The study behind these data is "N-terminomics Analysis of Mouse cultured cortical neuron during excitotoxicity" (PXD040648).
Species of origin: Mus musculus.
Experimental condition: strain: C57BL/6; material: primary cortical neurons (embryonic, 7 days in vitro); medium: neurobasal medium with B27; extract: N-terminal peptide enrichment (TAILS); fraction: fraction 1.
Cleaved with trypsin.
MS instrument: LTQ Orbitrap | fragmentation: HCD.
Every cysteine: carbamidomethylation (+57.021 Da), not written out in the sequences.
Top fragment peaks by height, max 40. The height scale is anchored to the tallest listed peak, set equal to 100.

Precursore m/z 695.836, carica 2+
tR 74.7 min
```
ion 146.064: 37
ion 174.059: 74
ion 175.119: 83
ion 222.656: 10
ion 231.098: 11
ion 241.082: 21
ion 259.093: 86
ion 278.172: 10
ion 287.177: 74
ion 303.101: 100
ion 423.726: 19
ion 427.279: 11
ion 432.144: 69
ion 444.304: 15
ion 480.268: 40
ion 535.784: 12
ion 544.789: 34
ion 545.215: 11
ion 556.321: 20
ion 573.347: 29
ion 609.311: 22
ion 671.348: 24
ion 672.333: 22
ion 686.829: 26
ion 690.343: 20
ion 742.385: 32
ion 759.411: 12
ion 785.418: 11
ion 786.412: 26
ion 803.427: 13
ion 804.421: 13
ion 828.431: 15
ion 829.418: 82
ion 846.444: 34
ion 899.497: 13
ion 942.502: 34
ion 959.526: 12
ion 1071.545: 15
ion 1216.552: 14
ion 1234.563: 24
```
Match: (+42.01)-MEELSADEIRR [0.99]
Elemental formula: C56H95N17O22S | Backbone bonds with an ion: 8 of 10 | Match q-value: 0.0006 | Observed mass: 1389.657 Da | Order not shown by the fragments: A6-D7, I9-R10
Marked peaks: a1 146.06, b1 174.06, y1 175.12, int. EE-CO 231.10, int. EE-H2O 241.08, int. EE 259.09, b2 303.10, y7++ 423.73, y3-NH3 427.28, b3 432.14, y3 444.30, y8++ 480.27, y9-H2O++ 535.78, y9++ 544.79, y4-NH3 556.32, y4 573.35, y10++ 609.31, y5-NH3 671.35, prec-H2O++ 686.83, y6-NH3 742.39, y6 759.41, y7-H2O 828.43, y7-NH3 829.42, y7 846.44, y8-NH3 942.50, y8 959.53, y9-NH3 1071.55, b10 1216.55